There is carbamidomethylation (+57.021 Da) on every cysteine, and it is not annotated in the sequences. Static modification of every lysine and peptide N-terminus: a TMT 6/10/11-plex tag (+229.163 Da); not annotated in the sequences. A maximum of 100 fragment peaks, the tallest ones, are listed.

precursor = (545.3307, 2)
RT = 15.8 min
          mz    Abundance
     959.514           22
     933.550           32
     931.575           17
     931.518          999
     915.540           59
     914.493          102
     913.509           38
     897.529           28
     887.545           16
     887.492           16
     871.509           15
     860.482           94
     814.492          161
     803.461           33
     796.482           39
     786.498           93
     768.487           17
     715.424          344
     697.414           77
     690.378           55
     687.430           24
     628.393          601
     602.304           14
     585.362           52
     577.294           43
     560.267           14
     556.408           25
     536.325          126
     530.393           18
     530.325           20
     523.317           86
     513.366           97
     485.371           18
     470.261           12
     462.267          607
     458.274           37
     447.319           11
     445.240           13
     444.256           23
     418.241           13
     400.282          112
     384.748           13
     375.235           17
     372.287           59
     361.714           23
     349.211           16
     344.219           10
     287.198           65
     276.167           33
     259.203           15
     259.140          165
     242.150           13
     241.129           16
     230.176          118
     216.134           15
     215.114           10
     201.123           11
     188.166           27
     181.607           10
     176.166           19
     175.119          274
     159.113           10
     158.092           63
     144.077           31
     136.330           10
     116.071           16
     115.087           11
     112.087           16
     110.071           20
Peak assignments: 175.119 y1+; 276.167 y2+; 375.235 y3+; 462.267 y4+; 577.294 y5+; 690.378 y6+; 803.461 y7+; 628.393 b4+; 715.424 b5+; 814.492 b6+; 915.540 b7+; 158.092 y1-NH3+; 259.140 y2-NH3+; 444.256 y4-H2O+; 445.240 y4-NH3+; 560.267 y5-NH3+; 697.414 b5-H2O+; 796.482 b6-H2O+; 897.529 b7-H2O+; 887.545 a7+; 536.325 precursor-H2O++; 201.123 VT internal; 112.087 imm(R-NH3)
Top hit: GLLDSVTR (prob. 0.99)
Calculated monoisotopic mass: 1088.6393 Da | Share of listed intensity explained: 53% | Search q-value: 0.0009 | Source protein: L-serine dehydratase 1 (sdaA, P16095) | Position in protein: 37-44 | Taxon: Escherichia coli | Neutral mass: 1088.647 Da

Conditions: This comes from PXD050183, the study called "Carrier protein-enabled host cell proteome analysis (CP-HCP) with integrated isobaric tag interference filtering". The sample originates from Escherichia coli. Recorded for this sample: strain: DH5-alpha; material: cell lysate digest; medium: LB broth. Enzyme used for proteolysis: trypsin. Recorded with HCD fragmentation (instrument: Orbitrap Fusion).